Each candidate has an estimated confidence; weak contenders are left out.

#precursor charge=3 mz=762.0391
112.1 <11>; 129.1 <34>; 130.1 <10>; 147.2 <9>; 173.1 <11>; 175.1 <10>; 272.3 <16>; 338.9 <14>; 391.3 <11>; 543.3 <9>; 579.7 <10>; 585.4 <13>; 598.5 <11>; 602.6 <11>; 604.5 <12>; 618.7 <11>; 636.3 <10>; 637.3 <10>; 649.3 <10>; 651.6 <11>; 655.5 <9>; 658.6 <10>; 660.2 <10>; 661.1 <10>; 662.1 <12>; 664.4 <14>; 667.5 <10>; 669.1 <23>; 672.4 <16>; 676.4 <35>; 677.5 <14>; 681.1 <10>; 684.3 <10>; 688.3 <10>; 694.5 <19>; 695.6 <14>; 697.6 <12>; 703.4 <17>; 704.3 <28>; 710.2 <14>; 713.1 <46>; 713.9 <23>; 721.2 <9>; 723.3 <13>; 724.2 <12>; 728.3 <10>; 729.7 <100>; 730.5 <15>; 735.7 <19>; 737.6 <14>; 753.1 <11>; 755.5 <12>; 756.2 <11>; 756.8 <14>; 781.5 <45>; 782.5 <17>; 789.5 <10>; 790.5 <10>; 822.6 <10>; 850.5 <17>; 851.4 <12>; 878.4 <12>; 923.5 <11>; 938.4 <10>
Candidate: no confident match

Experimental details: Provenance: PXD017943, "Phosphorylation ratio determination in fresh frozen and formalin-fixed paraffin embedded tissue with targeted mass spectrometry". Organism(s): Homo sapiens. Recorded for this sample: material: fresh frozen brain tissue; clinical group: normal brain. Acquisition was done on Orbitrap Fusion Lumos. Fragment m/z values are accurate only to about 0.5.